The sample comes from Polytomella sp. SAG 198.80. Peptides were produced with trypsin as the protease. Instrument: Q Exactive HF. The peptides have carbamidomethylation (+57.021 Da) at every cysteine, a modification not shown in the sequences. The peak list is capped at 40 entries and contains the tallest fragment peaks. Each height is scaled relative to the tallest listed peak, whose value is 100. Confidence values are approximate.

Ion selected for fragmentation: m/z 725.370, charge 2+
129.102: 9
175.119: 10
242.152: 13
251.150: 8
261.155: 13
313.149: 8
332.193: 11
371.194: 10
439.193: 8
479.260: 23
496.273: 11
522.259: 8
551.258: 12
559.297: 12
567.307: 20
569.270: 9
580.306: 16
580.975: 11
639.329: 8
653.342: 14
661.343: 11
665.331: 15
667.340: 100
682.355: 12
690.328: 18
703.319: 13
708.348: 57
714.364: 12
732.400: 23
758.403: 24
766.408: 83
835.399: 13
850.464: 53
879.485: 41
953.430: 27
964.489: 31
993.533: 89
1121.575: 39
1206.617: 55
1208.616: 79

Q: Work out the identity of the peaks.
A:
261.16,y2 +NK
332.19,y3 +A
479.26,y4 +F
580.31,y5 +T
667.34,y6 +S
766.41,y7 +V
879.49,y8 +L
993.53,y9 +N
1208.62,y11 +SQ
653.34,y12(2+) +P
129.10,y1-H2O
439.19,b5-H2O
313.15,PSQ internal

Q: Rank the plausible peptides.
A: SGPSQNLVSTFANK
Reliability: 99%

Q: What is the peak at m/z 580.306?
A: The peak at m/z 580.306 belongs to y5, i.e. the last 5 residues (TFANK), charge 1+.

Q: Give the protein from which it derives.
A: Uncharacterized protein (PPAR00522_LOCUS3193, A0A7S0UQX3, Polytomella parva), residues 75 to 88.